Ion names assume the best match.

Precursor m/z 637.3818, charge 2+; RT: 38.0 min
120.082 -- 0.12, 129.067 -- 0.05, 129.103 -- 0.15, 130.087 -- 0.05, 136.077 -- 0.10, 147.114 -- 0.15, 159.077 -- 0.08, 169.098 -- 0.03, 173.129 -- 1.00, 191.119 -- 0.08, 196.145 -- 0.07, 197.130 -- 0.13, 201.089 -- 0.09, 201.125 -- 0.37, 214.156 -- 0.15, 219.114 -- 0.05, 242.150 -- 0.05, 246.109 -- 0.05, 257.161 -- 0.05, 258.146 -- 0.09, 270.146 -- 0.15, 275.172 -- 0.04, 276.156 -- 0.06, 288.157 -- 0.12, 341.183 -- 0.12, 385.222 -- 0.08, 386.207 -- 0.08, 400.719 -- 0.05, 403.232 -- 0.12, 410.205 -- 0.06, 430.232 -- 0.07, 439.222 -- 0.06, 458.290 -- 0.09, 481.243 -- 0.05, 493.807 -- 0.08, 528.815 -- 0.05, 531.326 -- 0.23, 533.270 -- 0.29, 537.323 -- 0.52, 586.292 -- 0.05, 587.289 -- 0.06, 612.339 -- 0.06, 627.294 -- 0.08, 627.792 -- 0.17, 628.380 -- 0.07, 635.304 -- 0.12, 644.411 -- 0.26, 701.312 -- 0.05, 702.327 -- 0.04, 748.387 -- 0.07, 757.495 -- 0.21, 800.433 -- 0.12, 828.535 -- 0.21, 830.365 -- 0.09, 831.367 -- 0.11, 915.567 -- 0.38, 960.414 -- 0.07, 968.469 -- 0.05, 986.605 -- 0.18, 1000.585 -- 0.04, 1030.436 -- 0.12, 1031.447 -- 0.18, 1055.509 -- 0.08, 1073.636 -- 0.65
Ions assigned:
129.103	y1-H2O
130.087	y1-NH3
147.114	y1
159.077	internal SA
173.129	a2
201.125	b2
246.109	internal SAS
257.161	y2-H2O
258.146	y2-NH3
270.146	b3-H2O
275.172	y2
288.157	b3
341.183	b4-H2O
385.222	y3-H2O
386.207	y3-NH3
403.232	y3
458.290	y8²⁺
493.807	y9²⁺
531.326	y4
537.323	y10²⁺
612.339	b7-H2O
628.380	precursor-H2O²⁺
644.411	y5
757.495	y6
828.535	y7
915.567	y8
986.605	y9
1073.636	y10
Interpretation: SISASALLKQQK (prob. 99%)
Chemical formula: C55H100N16O18 | Monoisotopic mass: 1272.7402 Da | Backbone bonds with an ion: 10 of 11 | Protein: Protein MCM10 homolog (MCM10, Q7L590) | Location: 555-566 | Species: Homo sapiens | Stretches of unproven order: S1-I2

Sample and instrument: Species of origin: Homo sapiens. Digestion of the proteins employed trypsin. The spectra were recorded with HCD fragmentation.